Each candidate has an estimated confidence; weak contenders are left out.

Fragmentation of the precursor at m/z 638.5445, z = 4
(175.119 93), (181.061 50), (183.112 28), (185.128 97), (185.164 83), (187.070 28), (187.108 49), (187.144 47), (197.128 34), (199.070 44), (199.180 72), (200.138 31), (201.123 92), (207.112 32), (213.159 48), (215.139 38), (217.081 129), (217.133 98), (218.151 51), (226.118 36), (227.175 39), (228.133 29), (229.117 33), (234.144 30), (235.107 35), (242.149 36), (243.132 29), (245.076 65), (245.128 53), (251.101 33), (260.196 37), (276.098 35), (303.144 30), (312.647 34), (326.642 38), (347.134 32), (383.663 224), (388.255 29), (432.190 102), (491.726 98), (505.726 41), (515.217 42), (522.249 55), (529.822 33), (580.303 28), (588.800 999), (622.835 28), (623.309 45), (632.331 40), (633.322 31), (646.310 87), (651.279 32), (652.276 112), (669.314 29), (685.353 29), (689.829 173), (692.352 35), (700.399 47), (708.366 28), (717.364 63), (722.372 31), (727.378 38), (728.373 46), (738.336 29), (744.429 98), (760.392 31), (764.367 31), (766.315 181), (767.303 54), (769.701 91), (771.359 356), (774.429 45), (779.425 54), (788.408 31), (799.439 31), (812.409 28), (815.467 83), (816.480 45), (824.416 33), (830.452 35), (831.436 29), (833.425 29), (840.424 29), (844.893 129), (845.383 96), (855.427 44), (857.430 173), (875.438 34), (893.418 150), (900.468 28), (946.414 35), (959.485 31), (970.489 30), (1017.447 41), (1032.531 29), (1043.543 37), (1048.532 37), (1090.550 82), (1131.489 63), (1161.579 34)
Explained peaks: {"y1 +R": 175.119, "y3++ +YF": 243.132, "y6 +PQF": 857.430, "y8++ +YR": 588.800, "y9++ +N(deam)": 646.310, "y10++ +S": 689.829, "y11++ +Y": 771.359, "y12++ +F": 844.893, "y13++ +P": 893.418, "y18+++": 769.701, "b2 +DE": 245.076, "b5 +GGR": 515.217, "b6 +H": 652.276, "b6++": 326.642, "b7 +N": 766.315, "b7++": 383.663, "b8++ +P": 432.190, "b9++ +F": 505.726, "a2": 217.081, "int(EG)": 187.070, "int(PF-CO)": 217.133, "int(PQ)": 226.118, "int(PF)": 245.128, "int(YS)": 251.101}
Top hit: DEGGRHNPFYSN(deam)YRPQFYFR
Est. probability: 99%
Other candidates: nothing close
Modifications: deamidation on N12 | Calculated monoisotopic mass: 2550.1465 Da | Share of listed intensity explained: 51% | Bond coverage: 12 of 19 | Order taken from the database: D1-E2, G3-R5, Y13-R14, P15-F17, Y18-F19

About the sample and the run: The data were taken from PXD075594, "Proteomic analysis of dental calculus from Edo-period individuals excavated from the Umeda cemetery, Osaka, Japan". Recorded for this sample: organism: Homo sapiens; material: dental calculus (archaeological). Proteolysis was carried out with trypsin. MS instrument: Q Exactive Plus | fragmentation: HCD.